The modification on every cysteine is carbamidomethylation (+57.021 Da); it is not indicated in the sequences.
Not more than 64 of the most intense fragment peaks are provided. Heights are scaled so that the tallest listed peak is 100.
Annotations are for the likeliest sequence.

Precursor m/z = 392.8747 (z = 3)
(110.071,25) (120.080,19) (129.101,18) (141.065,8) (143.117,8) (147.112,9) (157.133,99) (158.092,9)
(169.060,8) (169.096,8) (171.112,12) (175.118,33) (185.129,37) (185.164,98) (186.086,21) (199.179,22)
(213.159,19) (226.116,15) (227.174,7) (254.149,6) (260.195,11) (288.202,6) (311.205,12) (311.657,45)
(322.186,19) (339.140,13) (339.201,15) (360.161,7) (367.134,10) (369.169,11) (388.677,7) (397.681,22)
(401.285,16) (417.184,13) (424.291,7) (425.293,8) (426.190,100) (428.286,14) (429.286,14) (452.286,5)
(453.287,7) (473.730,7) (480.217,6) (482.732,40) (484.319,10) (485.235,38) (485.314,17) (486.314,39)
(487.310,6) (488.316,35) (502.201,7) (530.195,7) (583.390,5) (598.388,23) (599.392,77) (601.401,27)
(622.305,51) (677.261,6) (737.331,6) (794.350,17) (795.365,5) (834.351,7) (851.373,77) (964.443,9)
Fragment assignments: {"Imm-H": 110.071, "Imm-F": 120.080, "internal-LG-CO": 143.117, "y1-NH3": 158.092, "internal-LG": 171.112, "y1": 175.118, "a2": 185.164, "internal-IL-CO": 199.179, "b2": 213.159, "internal-IL": 227.174, "y4++": 311.657, "y2": 322.186, "y5-H2O++": 360.161, "internal-GGDH": 367.134, "y5++": 369.169, "y6-H2O++": 388.677, "y6++": 397.681, "y7-H2O++": 417.184, "y7++": 426.190, "y8-H2O++": 473.730, "y8++": 482.732, "y4": 622.305, "y5": 737.331, "y6": 794.350, "y7-NH3": 834.351, "y7": 851.373}
Sequence: VILGGDHYFR, 0.99
Modified residues: none
Chemical formula: C55H81N15O14
Theoretical neutral mass: 1175.6087 Da
Mass error: -5.5 ppm
Matched intensity: 51%
Backbone bonds with an ion: 7 of 9
Protein match: Kinesin-like protein KIF14 (KIF14, Q15058)
Protein's organism: Homo sapiens
Order taken from the database: V1-I2, H7-Y8

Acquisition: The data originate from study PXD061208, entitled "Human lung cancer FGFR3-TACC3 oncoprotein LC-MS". The specimen is from Homo sapiens. The digesting enzyme was trypsin. Measured on Orbitrap Exploris 480 (HCD).